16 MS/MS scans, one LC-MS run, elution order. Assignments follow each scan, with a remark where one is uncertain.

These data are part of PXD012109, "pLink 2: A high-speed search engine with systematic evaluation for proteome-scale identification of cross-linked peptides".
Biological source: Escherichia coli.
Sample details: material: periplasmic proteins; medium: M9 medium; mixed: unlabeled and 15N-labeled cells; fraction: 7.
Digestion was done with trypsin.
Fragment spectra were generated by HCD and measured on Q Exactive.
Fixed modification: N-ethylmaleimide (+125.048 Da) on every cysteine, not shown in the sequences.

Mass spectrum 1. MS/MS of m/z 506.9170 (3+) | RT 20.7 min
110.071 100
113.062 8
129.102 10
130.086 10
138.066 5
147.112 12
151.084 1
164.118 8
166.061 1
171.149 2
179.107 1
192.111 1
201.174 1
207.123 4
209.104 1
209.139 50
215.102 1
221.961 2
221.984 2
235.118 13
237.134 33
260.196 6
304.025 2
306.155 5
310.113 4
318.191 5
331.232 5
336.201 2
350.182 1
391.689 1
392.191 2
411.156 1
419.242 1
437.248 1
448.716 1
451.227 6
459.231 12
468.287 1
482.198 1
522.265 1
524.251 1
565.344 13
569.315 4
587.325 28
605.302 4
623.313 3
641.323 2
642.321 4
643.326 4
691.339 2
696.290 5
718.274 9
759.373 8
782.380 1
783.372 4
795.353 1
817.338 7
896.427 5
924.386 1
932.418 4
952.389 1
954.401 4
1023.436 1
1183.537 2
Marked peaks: y1 at 147.112 | y2 at 260.196 | y3 at 331.232 | y4 at 468.287 | y5 at 565.344 | y7 at 759.373 | y8 at 896.427 | y8 2+ at 448.716 | y11 at 1183.537 | y13 2+ at 691.339 | b2 at 237.134 | b3 at 336.201 | b4 at 451.227 | b5 at 522.265 | b6 at 623.313 | b9 at 954.401 | y1-H2O at 129.102 | y1-NH3 at 130.086 | b3-H2O at 318.191 | b6-H2O at 605.302 | a2 at 209.139 | internal PH-CO at 207.123 | internal HA at 209.104 | internal VD at 215.102 | internal PH at 235.118 | internal PHA at 306.155 | imm. H at 110.071
Interpretation: HVVDATHGDPHALK, carrying a sodium ion in place of a proton (+21.982 Da) at an undetermined site
P(correct): 90%

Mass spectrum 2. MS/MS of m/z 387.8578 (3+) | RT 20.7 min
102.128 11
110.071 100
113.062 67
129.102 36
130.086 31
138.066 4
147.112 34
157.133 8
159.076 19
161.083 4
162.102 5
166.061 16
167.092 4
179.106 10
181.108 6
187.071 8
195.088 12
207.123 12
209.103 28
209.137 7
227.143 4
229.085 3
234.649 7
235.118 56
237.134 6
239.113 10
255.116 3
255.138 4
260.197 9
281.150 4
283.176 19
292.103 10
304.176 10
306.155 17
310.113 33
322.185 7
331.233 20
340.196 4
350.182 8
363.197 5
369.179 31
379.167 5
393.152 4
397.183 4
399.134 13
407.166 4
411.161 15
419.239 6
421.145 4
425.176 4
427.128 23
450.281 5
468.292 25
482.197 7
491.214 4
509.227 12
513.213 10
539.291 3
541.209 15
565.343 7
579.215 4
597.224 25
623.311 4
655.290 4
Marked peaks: y1 at 147.112 | y2 at 260.197 | y3 at 331.233 | y4 at 468.292 | y4 2+ at 234.649 | y5 at 565.343 | y5 2+ at 283.176 | b2 at 187.071 | b4 at 425.176 | b5 at 482.197 | b6 at 597.224 | y1-H2O at 129.102 | y1-NH3 at 130.086 | y4-H2O at 450.281 | b4-H2O at 407.166 | b6-H2O at 579.215 | a2 at 159.076 | a4 at 397.183 | internal PHA at 306.155 | internal HGD at 310.113 | internal HAL at 322.185 | internal THGD at 411.161 | internal PHAL at 419.239 | imm. H at 110.071
Interpretation: DATHGDPHALK
P(correct): 90%

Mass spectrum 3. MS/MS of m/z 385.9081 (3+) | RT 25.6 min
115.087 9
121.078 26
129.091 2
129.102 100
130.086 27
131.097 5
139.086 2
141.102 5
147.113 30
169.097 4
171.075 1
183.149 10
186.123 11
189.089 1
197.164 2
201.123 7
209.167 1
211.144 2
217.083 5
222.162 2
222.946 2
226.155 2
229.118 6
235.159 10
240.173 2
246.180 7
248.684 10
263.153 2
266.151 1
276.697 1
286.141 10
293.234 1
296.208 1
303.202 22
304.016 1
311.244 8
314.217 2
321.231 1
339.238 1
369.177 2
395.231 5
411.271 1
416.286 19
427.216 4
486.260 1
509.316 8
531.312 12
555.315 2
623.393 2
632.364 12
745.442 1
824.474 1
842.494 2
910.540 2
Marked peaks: y1 at 147.113 | y2 at 246.180 | y3 at 303.202 | y4 at 416.286 | y5 at 531.312 | y6 at 632.364 | y7 at 745.442 | y8 at 842.494 | b2 at 186.123 | b3 at 314.217 | b4 at 411.271 | b9 at 910.540 | y1-H2O at 129.102 | y1-NH3 at 130.086 | b2-NH3 at 169.097 | b3-H2O at 296.208 | internal DLG at 286.141 | internal KPI at 339.238 | internal PITD at 427.216
Interpretation: GKKPITDLGVK
P(correct): 99%

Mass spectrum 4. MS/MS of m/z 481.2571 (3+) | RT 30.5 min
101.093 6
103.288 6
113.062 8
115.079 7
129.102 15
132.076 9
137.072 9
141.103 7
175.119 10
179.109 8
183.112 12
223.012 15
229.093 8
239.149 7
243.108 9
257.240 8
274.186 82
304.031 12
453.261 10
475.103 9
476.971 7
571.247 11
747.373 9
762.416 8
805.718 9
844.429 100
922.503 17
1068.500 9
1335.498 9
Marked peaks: y1 at 175.119 | y2 at 274.186 | y6 at 747.373 | y7 at 844.429 | internal NN at 229.093 | internal NQ at 243.108 | internal PPFND at 571.247
Interpretation: INNQKPPFNDVR
P(correct): 85%

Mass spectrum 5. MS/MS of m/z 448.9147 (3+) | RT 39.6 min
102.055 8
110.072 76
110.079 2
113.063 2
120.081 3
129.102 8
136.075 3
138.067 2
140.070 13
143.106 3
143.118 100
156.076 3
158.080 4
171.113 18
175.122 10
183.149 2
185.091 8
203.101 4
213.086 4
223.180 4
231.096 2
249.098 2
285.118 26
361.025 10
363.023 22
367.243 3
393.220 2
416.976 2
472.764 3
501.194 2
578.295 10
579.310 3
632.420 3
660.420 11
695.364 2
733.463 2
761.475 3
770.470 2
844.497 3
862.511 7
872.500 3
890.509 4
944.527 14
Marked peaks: y2 at 285.118 | y5 at 578.295 | y8 at 944.527 | y8 2+ at 472.764 | b2 at 171.113 | y10-NH3 2+ at 579.310 | a2 at 143.118 | internal ET-CO at 203.101 | internal ET-H2O at 213.086 | internal ET at 231.096 | internal PLR at 367.243 | internal PLRPPV at 660.420 | imm. E at 102.055 | imm. H at 110.072
Interpretation: GLETPLRPPVHE
P(correct): 35%

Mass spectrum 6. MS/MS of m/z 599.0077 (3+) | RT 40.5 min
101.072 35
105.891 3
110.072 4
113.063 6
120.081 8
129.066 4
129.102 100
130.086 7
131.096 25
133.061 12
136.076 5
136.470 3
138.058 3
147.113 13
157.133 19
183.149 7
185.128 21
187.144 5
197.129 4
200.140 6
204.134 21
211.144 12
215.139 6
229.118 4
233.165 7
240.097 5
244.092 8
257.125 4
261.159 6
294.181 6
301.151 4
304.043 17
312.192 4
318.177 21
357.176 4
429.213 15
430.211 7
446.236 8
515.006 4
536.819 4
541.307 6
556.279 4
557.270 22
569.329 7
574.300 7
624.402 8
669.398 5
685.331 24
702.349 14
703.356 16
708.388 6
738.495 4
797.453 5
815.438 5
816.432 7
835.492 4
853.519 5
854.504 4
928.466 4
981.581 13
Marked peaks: y1 at 147.113 | y2 at 204.134 | y3 at 318.177 | y4 at 446.236 | y6 at 702.349 | y7 at 815.438 | b2 at 185.128 | b6 at 624.402 | y1-H2O at 129.102 | y1-NH3 at 130.086 | y3-NH3 at 301.151 | y4-NH3 at 429.213 | y5-NH3 at 557.270 | y6-NH3 at 685.331 | b4-NH3 2+ at 197.129 | b8-NH3 at 835.492 | a2 at 157.133 | internal PLT-H2O at 294.181 | internal PLT at 312.192 | internal LDQ at 357.176 | imm. Q at 101.072
Interpretation: LAKPLTLDQLQQQNGK
P(correct): 99%

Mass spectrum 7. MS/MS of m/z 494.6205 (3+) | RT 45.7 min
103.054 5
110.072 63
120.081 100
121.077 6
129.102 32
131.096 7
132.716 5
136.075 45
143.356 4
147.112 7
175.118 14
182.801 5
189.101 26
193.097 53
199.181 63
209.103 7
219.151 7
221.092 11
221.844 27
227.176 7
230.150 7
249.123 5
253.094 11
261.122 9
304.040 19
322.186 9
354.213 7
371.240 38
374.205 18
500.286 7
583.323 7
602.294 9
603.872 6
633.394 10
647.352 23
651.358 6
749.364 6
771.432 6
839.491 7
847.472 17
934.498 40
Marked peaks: y1 at 175.118 | y3 at 371.240 | y4 at 500.286 | y5 at 647.352 | y7 at 847.472 | y8 at 934.498 | b2 at 227.176 | y3-NH3 at 354.213 | a2 at 199.181 | internal AH at 209.103 | internal IAH at 322.186 | imm. H at 110.072 | imm. F at 120.081
Interpretation: LIIAHSTVFEPVR
P(correct): 99%

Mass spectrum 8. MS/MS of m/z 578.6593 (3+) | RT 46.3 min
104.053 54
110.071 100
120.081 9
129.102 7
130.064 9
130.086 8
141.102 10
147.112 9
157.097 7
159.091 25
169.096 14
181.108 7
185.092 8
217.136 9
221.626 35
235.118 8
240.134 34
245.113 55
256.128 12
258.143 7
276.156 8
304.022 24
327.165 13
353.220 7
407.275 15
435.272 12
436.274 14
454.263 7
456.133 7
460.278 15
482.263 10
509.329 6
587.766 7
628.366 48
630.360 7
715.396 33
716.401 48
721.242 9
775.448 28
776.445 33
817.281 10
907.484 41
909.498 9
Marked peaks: y1 at 147.112 | y2 at 276.156 | y4 at 460.278 | y6 at 628.366 | y7 at 715.396 | b4 at 435.272 | b8 at 775.448 | y1-H2O at 129.102 | y1-NH3 at 130.086 | y2-H2O at 258.143 | a4 at 407.275 | internal PAA at 240.134 | internal SPA at 256.128 | internal SPAA at 327.165 | internal PAAL at 353.220 | internal PAALE at 482.263 | imm. M at 104.053 | imm. H at 110.071
Interpretation: ILAHPATAMISPAALEK
P(correct): 90%

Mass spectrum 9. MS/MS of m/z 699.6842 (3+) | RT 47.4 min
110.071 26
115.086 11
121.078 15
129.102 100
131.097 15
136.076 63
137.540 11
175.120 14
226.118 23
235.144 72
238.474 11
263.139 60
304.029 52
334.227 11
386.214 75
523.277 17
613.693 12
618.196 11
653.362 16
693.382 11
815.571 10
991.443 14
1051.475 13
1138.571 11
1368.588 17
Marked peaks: y1 at 175.120 | y3 at 386.214 | y4 at 523.277 | y6 at 693.382 | y9 at 1051.475 | y11 at 1368.588 | b2 at 263.139 | a2 at 235.144 | internal PQ at 226.118 | imm. H at 110.071 | imm. Y at 136.076
Interpretation: VYLKPQWMQDDGIHPNR
P(correct): 90%

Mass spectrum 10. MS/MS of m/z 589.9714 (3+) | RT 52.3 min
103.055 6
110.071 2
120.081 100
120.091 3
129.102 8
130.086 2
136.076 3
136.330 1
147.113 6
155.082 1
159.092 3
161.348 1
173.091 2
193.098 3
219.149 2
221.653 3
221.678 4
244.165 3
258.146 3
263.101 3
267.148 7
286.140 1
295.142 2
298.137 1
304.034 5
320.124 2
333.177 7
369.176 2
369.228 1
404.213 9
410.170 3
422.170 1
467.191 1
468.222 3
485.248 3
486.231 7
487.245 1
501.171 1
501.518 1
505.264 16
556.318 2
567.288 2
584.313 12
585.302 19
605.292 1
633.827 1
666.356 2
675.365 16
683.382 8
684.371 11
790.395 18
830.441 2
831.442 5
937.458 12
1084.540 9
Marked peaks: y1 at 147.113 | y3 at 333.177 | y4 at 404.213 | y5 at 505.264 | y7 at 675.365 | y8 at 790.395 | y9 at 937.458 | y10 at 1084.540 | b5 at 486.231 | b6 at 585.302 | b7 at 684.371 | b8 at 831.442 | y1-H2O at 129.102 | y1-NH3 at 130.086 | y2-H2O at 258.146 | y5-H2O at 487.245 | b5-H2O at 468.222 | b6-H2O at 567.288 | b7-H2O at 666.356 | internal TA-H2O at 155.082 | internal TA at 173.091 | internal FD at 263.101 | internal FF-CO at 267.148 | internal AN(+0.98)V at 286.140 | internal FF at 295.142 | internal FDG at 320.124 | internal FFD at 410.170 | internal FFDG at 467.191 | imm. F at 120.081
Interpretation: KGNAN(+0.98)VVFFDGITAGEK
P(correct): 60%
Runners-up: KGN(+0.98)ANVVFFDGITAGEK, 30%
These differ only in where the modification sits.

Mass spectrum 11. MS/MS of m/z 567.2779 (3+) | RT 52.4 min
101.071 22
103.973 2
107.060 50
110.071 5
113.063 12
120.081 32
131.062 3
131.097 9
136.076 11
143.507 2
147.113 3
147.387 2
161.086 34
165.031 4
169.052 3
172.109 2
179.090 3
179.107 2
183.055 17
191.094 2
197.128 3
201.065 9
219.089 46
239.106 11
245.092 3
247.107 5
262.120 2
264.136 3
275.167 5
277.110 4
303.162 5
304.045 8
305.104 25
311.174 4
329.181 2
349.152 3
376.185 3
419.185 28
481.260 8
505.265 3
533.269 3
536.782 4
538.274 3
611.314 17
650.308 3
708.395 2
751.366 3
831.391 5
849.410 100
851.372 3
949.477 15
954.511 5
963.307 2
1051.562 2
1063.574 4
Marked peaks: none made
Interpretation: none found

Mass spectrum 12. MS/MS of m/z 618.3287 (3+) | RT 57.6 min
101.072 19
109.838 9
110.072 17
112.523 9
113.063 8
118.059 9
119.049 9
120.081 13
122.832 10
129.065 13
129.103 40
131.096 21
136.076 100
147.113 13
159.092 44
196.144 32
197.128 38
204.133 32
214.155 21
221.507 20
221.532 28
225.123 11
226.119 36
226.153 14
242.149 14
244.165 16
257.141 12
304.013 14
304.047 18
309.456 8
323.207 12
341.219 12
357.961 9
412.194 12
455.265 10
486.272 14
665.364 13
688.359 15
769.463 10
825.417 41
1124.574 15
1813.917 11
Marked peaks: y1 at 147.113 | y2 at 204.133 | y6 at 688.359 | y7 at 825.417 | y9 at 1124.574 | b2 at 242.149 | b3 at 341.219 | y1-H2O at 129.103 | b2-NH3 at 225.123 | b3-H2O at 323.207 | b4-H2O at 486.272 | a1 at 101.072 | a2 at 214.155 | internal PQ at 226.119 | internal PQW at 412.194 | imm. H at 110.072 | imm. Y at 136.076 | imm. W at 159.092
Interpretation: QLVYPQWLHDLQQGK
P(correct): 99%

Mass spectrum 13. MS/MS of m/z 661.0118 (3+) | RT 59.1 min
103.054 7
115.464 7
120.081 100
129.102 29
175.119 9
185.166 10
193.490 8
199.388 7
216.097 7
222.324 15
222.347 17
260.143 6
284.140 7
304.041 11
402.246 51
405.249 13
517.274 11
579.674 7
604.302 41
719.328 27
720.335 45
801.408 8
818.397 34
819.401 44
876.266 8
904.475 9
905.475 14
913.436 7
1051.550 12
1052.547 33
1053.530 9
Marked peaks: y1 at 175.119 | y4 at 402.246 | y5 at 517.274 | y6 at 604.302 | y7 at 719.328 | y8 at 818.397 | b3 at 405.249 | internal SQ at 216.097 | internal PW at 284.140 | imm. F at 120.081
Interpretation: KLYPWSQFIVDSN(+0.98)GVAR
P(correct): 90%

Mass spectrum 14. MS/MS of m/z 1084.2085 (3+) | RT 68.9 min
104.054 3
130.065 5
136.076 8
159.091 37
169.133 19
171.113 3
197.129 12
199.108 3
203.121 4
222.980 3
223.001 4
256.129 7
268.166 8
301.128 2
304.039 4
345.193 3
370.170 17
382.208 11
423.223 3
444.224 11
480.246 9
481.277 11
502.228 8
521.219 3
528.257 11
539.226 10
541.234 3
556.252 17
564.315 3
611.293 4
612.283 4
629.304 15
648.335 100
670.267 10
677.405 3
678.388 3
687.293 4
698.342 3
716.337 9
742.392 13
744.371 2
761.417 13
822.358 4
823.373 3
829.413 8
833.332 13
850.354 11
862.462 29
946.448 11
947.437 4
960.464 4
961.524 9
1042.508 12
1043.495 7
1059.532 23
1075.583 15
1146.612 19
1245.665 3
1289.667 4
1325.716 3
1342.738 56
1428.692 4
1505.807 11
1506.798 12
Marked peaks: y3 at 423.223 | y4 at 480.246 | y6 at 648.335 | y7 at 761.417 | y8 at 862.462 | y9 at 961.524 | y9 2+ at 481.277 | y10 at 1075.583 | y11 at 1146.612 | y12 at 1245.665 | y13 at 1342.738 | y14 at 1505.807 | b9 at 946.448 | b10 at 1059.532 | b14 at 1428.692 | y13-NH3 at 1325.716 | y17-NH3 2+ at 960.464 | b10-NH3 at 1042.508 | a2 at 203.121 | internal PV-CO at 169.133 | internal VA at 171.113 | internal PV at 197.129 | internal PT at 199.108 | internal SPA at 256.129 | internal PVA at 268.166 | internal NW at 301.128 | internal PTGN at 370.170 | internal PVAN at 382.208 | internal PAFQ at 444.224 | internal PAGFE at 502.228 | internal PTGNW at 556.252 | internal PAFQNA at 629.304 | internal PTGNWM at 687.293 | imm. M at 104.054 | imm. Y at 136.076 | imm. W at 159.091 | y14 iso1 at 1506.798
Interpretation: MVSPAFQNAIPTGNWMYPVANVTLPAGFEK
P(correct): 90%

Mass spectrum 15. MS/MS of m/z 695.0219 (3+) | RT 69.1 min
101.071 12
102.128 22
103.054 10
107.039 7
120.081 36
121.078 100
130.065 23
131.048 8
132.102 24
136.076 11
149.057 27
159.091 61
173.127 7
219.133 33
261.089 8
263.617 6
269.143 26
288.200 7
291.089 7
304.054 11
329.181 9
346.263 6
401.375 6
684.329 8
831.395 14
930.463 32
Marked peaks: y1 at 132.102 | y2 at 219.133 | b7 at 684.329 | b8 at 831.395 | b9 at 930.463 | y3-H2O at 329.181 | b2-H2O 2+ at 120.081 | imm. Q at 101.071 | imm. Y at 136.076 | imm. W at 159.091
Interpretation: KQDPSGAFVWTTYAALQSL
P(correct): 90%

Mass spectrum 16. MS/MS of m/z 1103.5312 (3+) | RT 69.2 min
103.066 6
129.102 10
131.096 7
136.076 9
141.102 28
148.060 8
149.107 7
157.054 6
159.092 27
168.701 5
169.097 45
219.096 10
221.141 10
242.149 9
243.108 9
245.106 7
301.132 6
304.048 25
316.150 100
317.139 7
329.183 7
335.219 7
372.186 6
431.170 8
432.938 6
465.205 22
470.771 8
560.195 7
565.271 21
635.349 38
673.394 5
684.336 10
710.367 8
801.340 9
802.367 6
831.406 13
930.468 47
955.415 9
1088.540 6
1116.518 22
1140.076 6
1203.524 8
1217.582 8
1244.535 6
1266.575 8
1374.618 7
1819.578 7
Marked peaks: y1 at 148.060 | y2 at 219.096 | y3 at 316.150 | y4 at 431.170 | y12 at 1244.535 | b3 at 372.186 | b7 at 684.336 | b8 at 831.406 | b9 at 930.468 | b11 at 1217.582 | b20-NH3 2+ at 1088.540 | internal AGL at 242.149 | internal LQS at 329.183 | imm. Y at 136.076 | imm. W at 159.092
Interpretation: KQDPSGAFVWTTYAALQSLQAGLNQSDDPAE
P(correct): 90%